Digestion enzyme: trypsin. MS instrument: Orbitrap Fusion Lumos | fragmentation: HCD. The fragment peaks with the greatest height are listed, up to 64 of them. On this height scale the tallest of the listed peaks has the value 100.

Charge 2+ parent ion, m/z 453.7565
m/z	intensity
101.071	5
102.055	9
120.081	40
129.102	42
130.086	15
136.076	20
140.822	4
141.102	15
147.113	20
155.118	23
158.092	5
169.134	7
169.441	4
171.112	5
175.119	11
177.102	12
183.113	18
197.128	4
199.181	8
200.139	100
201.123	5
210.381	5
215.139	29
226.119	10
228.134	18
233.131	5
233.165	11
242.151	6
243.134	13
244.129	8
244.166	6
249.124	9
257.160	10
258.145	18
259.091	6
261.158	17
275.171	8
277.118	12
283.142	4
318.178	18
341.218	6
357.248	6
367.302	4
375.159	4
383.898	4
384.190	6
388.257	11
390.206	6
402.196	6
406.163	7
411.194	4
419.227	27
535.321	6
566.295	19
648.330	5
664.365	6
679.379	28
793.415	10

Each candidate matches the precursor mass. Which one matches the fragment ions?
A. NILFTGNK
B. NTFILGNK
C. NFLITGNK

NILFTGNK, candidate A.

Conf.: near certain
Fragment annotation:
mz,ion
147.11,y1
261.16,y2
318.18,y3
419.23,y4
566.30,y5
679.38,y6
228.13,b2
341.22,b3
129.10,y1-H2O
130.09,y1-NH3
244.13,y2-NH3
402.20,y4-NH3
200.14,a2
249.12,int. FT
120.08,immonium F